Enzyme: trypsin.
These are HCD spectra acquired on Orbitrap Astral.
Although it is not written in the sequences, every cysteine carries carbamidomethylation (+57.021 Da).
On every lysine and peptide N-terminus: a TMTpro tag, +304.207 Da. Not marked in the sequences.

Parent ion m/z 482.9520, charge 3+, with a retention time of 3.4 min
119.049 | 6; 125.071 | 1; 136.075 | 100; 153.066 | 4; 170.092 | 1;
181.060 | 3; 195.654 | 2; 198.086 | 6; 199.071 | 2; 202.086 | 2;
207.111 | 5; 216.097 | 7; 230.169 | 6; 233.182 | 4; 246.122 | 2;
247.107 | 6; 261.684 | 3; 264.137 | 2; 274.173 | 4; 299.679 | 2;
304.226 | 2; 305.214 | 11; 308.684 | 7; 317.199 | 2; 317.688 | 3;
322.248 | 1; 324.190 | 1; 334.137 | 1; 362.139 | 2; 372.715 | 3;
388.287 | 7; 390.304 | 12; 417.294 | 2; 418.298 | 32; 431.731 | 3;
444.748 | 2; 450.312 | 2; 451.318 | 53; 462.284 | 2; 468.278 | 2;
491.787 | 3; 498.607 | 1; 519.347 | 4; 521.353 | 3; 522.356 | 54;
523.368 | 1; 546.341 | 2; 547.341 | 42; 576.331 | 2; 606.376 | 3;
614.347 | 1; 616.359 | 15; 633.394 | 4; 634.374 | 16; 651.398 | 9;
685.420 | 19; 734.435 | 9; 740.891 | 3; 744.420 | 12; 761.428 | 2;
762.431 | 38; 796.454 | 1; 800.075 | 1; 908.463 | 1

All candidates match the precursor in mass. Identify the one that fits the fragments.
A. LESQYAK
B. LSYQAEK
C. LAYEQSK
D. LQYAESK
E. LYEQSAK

Result: A, LESQYAK.

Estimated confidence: almost certain, 99%
Peaks accounted for: 136.075 [immonium Y], 198.086 [SQ-H2O internal], 216.097 [SQ internal], 261.684 [y2++], 305.214 [tag ion], 390.304 [a1], 418.298 [b1], 451.318 [y1], 519.347 [a2], 522.356 [y2], 547.341 [b2], 606.376 [a3], 616.359 [b3-H2O], 634.374 [b3], 685.420 [y3], 734.435 [a4], 744.420 [b4-H2O], 762.431 [b4], 796.454 [y4-NH3], 908.463 [b5-NH3]